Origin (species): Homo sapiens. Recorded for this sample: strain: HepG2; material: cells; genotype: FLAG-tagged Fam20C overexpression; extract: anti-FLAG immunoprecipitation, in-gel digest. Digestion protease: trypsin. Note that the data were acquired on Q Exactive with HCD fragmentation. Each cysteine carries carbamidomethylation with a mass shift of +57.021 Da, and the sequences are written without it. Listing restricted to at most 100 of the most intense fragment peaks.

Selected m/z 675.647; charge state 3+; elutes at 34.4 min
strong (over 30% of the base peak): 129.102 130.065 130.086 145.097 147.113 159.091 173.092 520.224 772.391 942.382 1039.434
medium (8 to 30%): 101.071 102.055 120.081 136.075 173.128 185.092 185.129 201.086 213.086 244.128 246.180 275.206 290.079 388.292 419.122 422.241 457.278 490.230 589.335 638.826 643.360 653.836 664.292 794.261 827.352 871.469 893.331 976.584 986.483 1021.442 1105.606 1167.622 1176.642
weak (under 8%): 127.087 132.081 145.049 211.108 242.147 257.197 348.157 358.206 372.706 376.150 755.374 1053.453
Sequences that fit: {"KKAEWEVDPDYCEEVK": 0.99}
PTMs: only the fixed ones
Molecular formula: C89H133N21O31S
Calculated monoisotopic mass: 2023.9197 Da
Matched intensity: 70%
Bond coverage: 11 of 15
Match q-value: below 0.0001
From protein: Extracellular serine/threonine protein kinase FAM20C (FAM20C, Q8IXL6)
Measured neutral mass: 2023.919 Da
Peak labels: 147.113 = y1+, 246.180 = y2+, 664.292 = y5+, 827.352 = y6+, 942.382 = y7+, 1039.434 = y8+, 520.224 = y8++, 257.197 = b2+, 129.102 = b2++, 457.278 = b4+, 643.360 = b5+, 772.391 = b6+, 871.469 = b7+, 986.483 = b8+, 130.086 = y1-NH3+, 244.128 = y4-NH3++, 1021.442 = y8-H2O+, 755.374 = b6-NH3+, 173.092 = AE-CO internal, 185.092 = DP-CO internal, 201.086 = AE internal, 213.086 = DP internal, 290.079 = CE internal, 376.150 = PDY internal, 419.122 = CEE internal, 794.261 = PDYCEE internal, 102.055 = imm(E), 136.075 = imm(Y), 159.091 = imm(W)